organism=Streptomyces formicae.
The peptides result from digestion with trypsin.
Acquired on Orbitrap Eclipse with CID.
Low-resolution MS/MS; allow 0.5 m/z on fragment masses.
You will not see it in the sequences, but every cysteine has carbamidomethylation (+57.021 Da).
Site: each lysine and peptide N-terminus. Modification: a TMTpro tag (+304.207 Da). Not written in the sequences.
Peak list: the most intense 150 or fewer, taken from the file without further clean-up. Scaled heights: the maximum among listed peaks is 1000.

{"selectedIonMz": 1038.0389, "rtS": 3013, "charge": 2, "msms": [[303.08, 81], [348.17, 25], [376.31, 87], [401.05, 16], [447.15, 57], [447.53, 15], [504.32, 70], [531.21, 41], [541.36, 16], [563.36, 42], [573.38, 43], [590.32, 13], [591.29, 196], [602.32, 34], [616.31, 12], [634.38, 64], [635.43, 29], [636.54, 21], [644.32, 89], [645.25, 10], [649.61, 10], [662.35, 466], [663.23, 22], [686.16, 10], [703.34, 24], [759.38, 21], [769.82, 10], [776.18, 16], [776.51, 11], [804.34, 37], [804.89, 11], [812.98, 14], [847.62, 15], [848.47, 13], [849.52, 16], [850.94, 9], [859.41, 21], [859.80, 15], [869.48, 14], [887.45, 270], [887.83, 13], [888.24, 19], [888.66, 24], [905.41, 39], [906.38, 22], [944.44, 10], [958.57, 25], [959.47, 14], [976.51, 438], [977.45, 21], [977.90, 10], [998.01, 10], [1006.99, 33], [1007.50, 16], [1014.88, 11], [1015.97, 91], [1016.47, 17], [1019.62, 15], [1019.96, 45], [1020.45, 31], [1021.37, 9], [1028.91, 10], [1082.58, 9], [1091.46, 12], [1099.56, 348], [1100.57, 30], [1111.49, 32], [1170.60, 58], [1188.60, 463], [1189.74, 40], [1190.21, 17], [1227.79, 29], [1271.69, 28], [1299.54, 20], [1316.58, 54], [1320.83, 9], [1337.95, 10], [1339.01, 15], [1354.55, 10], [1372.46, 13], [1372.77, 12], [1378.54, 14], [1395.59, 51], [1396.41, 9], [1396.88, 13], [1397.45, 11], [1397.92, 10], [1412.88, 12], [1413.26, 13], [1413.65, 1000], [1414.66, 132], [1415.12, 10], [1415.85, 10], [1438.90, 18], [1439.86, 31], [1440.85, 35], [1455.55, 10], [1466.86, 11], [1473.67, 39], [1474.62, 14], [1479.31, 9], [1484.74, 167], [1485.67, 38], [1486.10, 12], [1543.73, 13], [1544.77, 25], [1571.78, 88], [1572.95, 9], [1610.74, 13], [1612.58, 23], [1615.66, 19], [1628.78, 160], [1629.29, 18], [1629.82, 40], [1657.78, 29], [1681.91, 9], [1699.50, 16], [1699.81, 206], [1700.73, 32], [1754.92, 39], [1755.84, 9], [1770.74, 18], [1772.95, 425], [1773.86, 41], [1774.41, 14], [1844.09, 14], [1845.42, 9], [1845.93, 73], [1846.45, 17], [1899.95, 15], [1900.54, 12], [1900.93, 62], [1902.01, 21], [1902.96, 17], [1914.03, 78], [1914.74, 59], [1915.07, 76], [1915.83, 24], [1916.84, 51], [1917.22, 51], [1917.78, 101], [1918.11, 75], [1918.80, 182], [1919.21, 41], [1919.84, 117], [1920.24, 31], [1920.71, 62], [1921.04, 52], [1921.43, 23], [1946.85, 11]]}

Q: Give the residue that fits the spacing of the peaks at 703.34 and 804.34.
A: That is a gap of 101.00, so it matches threonine (T) (residue mass 101.05).

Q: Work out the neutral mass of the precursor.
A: Neutral mass = 2 × (m/z − 1.00728) = 2074.063 Da.

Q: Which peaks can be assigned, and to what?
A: {"303.08": "y3+ +GAR", "531.21": "y5+ +LD", "602.32": "y6+ +A", "703.34": "y7+ +T", "804.34": "y8+ +T", "905.41": "y9+ +T", "976.51": "y10+ +A", "1188.60": "y12+ +PD", "1316.58": "y13+ +Q", "1413.65": "y14+ +P", "1484.74": "y15+ +A", "1571.78": "y16+ +S", "1628.78": "y17+ +G", "1699.81": "y18+ +A", "376.31": "b1+ +A", "447.15": "b2+ +A", "504.32": "b3+ +G", "591.29": "b4+ +S", "662.35": "b5+ +A", "759.38": "b6+ +P", "887.45": "b7+ +Q", "1099.56": "b9+ +PD", "1271.69": "b11+ +AT", "1473.67": "b13+ +TT", "1544.77": "b14+ +A", "1657.78": "b15+ +L", "1772.95": "b16+ +D", "1900.93": "b18+ +GA", "958.57": "y10-H2O+", "1395.59": "y14-H2O+", "573.38": "b4-H2O+", "644.32": "b5-H2O+", "1754.92": "b16-H2O+", "348.17": "a1+", "563.36": "a4+", "634.38": "a5+", "859.41": "a7+", "645.25": "b5-H2O+ isotope", "663.23": "b5+ isotope", "906.38": "y9+ isotope", "977.45": "y10+ isotope", "1100.57": "b9+ isotope", "1189.74": "y12+ isotope", "1396.41": "y14-H2O+ isotope", "1414.66": "y14+ isotope", "1474.62": "b13+ isotope", "1485.67": "y15+ isotope", "1572.95": "y16+ isotope", "1700.73": "y18+ isotope", "1773.86": "b16+ isotope", "1902.01": "b18+ isotope"}

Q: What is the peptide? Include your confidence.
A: AAGSAPQPDATTTALDGAR (confidence 99%)

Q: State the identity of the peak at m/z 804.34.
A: Identity of m/z 804.34: y8+ - the last 8 residues (TTALDGAR), charge 1+.

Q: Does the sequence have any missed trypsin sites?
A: It has none.